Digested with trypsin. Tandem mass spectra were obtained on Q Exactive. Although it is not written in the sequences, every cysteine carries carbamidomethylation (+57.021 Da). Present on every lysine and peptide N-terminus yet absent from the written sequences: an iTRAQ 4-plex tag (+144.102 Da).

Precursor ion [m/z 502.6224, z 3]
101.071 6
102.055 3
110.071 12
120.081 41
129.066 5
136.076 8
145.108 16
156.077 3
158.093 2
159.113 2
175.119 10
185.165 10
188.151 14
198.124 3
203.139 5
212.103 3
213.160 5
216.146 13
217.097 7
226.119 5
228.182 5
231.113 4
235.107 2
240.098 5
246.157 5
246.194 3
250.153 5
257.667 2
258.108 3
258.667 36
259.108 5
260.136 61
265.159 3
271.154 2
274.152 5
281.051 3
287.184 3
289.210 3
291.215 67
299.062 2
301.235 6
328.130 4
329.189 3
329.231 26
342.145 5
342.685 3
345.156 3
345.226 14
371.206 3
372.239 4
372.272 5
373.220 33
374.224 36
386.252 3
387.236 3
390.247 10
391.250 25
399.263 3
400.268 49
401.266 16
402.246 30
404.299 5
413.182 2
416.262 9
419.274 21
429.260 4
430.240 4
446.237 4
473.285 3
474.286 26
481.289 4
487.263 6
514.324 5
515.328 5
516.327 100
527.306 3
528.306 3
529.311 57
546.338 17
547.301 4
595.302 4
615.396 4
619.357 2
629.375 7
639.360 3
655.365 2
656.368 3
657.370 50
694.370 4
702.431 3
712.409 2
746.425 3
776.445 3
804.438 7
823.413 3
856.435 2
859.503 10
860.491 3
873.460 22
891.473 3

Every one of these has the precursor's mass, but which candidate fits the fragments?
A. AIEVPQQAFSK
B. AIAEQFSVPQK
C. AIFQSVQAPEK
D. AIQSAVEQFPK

B, AIAEQFSVPQK. Ion matches (b and y): 3 for A, 13 for B, 3 for C and 3 for D.

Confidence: 99%
Matched peaks: imm(Q) (101.071) | imm(E) (102.055) | imm(F) (120.081) | whole tag (145.108) | a1 (188.151) | internal PQ-CO (198.124) | b1 (216.146) | internal FS-H2O (217.097) | internal PQ (226.119) | internal FS (235.107) | internal EQ-H2O (240.098) | y3-NH3(2+) (250.153) | internal EQ (258.108) | y3(2+) (258.667) | y1 (291.215) | a2 (301.235) | b2 (329.231) | a3 (372.272) | b3 (400.268) | y2-H2O (401.266) | y2-NH3 (402.246) | y2 (419.274) | y3 (516.327) | b4 (529.311) | y4 (615.396) | a5 (629.375) | b5-H2O (639.360) | b5 (657.370) | y5 (702.431) | a6 (776.445) | b6 (804.438) | b7-H2O (873.460) | b7 (891.473)